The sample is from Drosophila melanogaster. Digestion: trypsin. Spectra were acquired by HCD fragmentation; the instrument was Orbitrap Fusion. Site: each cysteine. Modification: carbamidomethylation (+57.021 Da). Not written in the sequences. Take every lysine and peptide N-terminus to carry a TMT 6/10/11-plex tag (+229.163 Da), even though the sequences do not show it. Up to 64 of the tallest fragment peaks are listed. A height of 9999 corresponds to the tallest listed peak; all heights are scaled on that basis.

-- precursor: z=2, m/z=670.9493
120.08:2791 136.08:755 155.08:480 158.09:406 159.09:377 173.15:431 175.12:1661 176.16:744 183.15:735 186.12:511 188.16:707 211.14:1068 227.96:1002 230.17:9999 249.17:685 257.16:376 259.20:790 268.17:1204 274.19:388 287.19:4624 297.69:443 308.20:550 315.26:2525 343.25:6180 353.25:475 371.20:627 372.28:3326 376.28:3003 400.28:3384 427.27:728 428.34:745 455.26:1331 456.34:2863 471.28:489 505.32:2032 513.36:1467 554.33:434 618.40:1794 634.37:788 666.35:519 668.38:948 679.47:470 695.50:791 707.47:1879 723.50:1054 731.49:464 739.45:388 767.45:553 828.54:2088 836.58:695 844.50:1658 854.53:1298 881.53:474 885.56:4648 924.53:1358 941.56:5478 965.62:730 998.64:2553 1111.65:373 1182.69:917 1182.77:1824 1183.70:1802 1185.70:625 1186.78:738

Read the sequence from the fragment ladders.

The precursor m/z of 670.9493 at charge 2+ translates to a neutral mass of 1339.884 Da.

We read the y series from the C-terminus, starting from water plus a proton (19.018):
y1 376.28: +357.26 = K(+229.16)
y2 505.32: +129.04 = E
y3 618.40: +113.08 = L/I
y4 731.49: +113.09 = L/I
y5 828.54: +97.05 = P
y6 885.56: +57.02 = G
y7 998.64: +113.08 = L/I
Step from the last y ion to MH+: 342.25 = L/I with the terminal +229.16

Series: b; read from: N-terminus; start: a proton (1.007):
b1 343.25: +342.24 = L/I with the terminal +229.16
b2 456.34: +113.09 = L/I
b3 513.36: +57.02 = G
b5 723.50: +210.14 = a gap that could be L/I + P
b6 836.58: +113.08 = L/I
b7 965.62: +129.04 = E
Final b -> MH+ less water: 357.26 = K(+229.16)

The matching sequence is LIGPLLEK, which has a calculated mass of 1339.884 Da. Caveat: nothing in these steps tells L from I.

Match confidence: 0.99
Fragment ions: tag ion at 230.17, int IGP at 268.17, a1 at 315.26, b1 at 343.25, y1 at 376.28, a2 at 428.34, b2 at 456.34, y2 at 505.32, b3 at 513.36, y3 at 618.40, a5 at 695.50, b5 at 723.50, y4 at 731.49, y5 at 828.54, b6 at 836.58, y6 at 885.56, b7 at 965.62, y7 at 998.64